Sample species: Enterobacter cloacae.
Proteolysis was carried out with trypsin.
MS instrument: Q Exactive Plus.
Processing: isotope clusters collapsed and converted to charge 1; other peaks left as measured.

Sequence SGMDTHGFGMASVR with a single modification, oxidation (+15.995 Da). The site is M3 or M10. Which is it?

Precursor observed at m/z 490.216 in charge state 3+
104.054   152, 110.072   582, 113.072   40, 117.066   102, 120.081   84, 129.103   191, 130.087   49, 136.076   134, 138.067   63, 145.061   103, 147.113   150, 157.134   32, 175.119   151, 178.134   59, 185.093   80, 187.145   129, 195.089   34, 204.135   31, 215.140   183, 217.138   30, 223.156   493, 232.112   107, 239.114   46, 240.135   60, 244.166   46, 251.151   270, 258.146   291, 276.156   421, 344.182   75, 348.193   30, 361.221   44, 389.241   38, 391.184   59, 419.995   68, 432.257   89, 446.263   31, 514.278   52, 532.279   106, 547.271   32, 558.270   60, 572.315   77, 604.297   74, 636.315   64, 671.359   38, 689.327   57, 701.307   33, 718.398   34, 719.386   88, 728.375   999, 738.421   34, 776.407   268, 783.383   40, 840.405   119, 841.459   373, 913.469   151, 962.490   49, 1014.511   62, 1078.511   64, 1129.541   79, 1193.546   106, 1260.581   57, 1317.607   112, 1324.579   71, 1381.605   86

Site: M10. Peptide: SGMDTHGFGM[Oxidation]ASVR. Localization to M10 is in line with y(6) at 636.315, y(8) at 840.405 and y(11) at 1193.546; localization to M3 is not.

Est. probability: 99%
Peak assignments: M immonium (104.054) | H immonium (110.072) | a(2) (117.066) | F immonium (120.081) | b(2) (145.061) | y(1) (175.119) | internal-ASV-H2O (240.135) | internal-ASV (258.146) | y(3) (361.221) | y(4) (432.257) | y(6)-CH4SO (572.315) | y(6) (636.315) | y(7)-CH4SO (719.386) | y(8)-CH4SO (776.407) | y(7) (783.383) | y(8) (840.405) | y(9)-CH4SO (913.469) | y(10)-CH4SO (1014.511) | y(10) (1078.511) | y(11)-CH4SO (1129.541) | y(11) (1193.546) | y(12)-CH4SO (1260.581) | y(13)-CH4SO (1317.607) | y(12) (1324.579) | y(13) (1381.605)